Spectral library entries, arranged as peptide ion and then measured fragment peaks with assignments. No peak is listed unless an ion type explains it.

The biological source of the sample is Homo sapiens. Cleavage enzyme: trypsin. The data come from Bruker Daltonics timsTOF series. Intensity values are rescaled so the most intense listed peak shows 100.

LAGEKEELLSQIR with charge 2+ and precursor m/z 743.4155
258.106 7 internal AGE
288.202 6 y2
343.195 21 a4
371.194 16 b4
399.236 8 y3-NH3
499.281 34 b5
500.271 10 internal KEEL
503.292 54 y4
558.321 26 y9^2
590.808 10 b11-H2O^2
610.322 9 b6-H2O
613.833 5 y10-H2O^2
616.371 33 y5
622.837 15 y10^2
628.329 60 b6
651.358 100 y11^2
686.873 49 y12^2
687.377 75 y12^2 iso1
712.444 5 y6-NH3
729.373 9 a7
729.463 43 y6
734.410 38 precursor-H2O^2
734.916 43 precursor-NH3^2
740.351 9 b7-NH3
757.370 39 b7
858.504 54 y7
970.523 7 y8-NH3
983.533 37 b9
987.547 76 y8
1115.636 29 y9
1301.727 6 y11
Confidence in the match: 99%

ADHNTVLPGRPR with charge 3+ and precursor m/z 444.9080
253.091 6 internal DH
272.168 7 y2
291.674 14 y5^2
306.118 27 b3-H2O
311.184 7 internal PGR
348.213 12 y6^2
397.752 5 y7^2
424.262 5 internal LPGR
438.174 17 b4
438.901 6 precursor-H2O^3
439.241 17 precursor-NH3^3
448.280 15 y8^2
468.263 14 y4-NH3
485.298 5 y4
496.782 4 y9-NH3^2
505.296 70 y9^2
522.190 4 b5-NH3
539.219 15 b5
565.318 79 y5-NH3
582.345 100 y5
620.279 10 b6-H2O
631.338 11 y11^2
678.408 9 y6-NH3
695.427 19 y6
794.486 6 y7
878.513 7 y8-NH3
Confidence in the match: 99%

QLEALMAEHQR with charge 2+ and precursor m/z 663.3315
285.167 14 y2-H2O
353.182 15 b3-H2O
354.164 14 b3-NH3
371.193 7 b3
424.220 4 b4-H2O
425.203 9 b4-NH3
440.237 20 y3
442.225 8 b4
442.724 12 y7^2
538.291 6 b5-NH3
555.309 26 b5
569.282 6 y4
599.309 36 y10^2
640.316 100 y5
654.325 81 precursor-H2O^2
654.813 11 precursor-NH3^2
668.348 4 b6-H2O
669.340 10 b6-NH3
754.325 15 y6-NH3
771.356 57 y6
867.410 20 y7-NH3
884.437 23 y7
937.454 8 y8-H2O
955.482 56 y8
1066.521 4 y9-H2O
1084.519 53 y9
1197.622 10 y10
Confidence in the match: 99%

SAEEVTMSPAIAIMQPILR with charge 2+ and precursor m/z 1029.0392
259.093 13 internal EE
358.161 8 internal EEV
417.158 44 b4
488.234 17 a5
498.217 14 b5-H2O
498.337 100 y4
516.228 45 b5
599.264 42 b6-H2O
611.865 14 y11^2
617.273 89 b6
626.395 65 y5
720.325 7 a7
720.894 8 y13^2
730.302 97 b7-H2O
748.317 36 b7
757.440 39 y6
817.336 73 b8-H2O
820.959 7 y15^2
835.346 89 b8
870.516 29 y7
885.485 24 y16^2
941.557 50 y8
1003.445 7 b10
1020.034 8 precursor-H2O^2
1020.537 13 precursor-NH3^2
1054.642 26 y9
1116.532 7 b11
1187.568 12 b12
1222.724 93 y11
1300.664 11 b13
1309.761 22 y12
1310.759 33 y12 iso1
Confidence in the match: 99%

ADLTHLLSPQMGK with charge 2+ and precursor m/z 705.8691
300.155 23 b3
335.178 25 y3
505.779 15 y9^2
520.247 39 b5-H2O
538.255 33 b5
538.783 13 b10^2
556.304 15 y10^2
560.284 67 y5
604.327 15 y11-NH3^2
612.839 33 y11^2
623.351 21 a6
647.315 100 y6
651.343 95 b6
670.364 10 y12^2
697.368 24 precursor-NH3^2
736.437 11 a7
760.401 70 y7
764.427 72 b7
851.463 18 b8
873.480 65 y8
1010.544 19 y9
1011.540 22 y9 iso1
1076.563 13 b10
Confidence in the match: 99%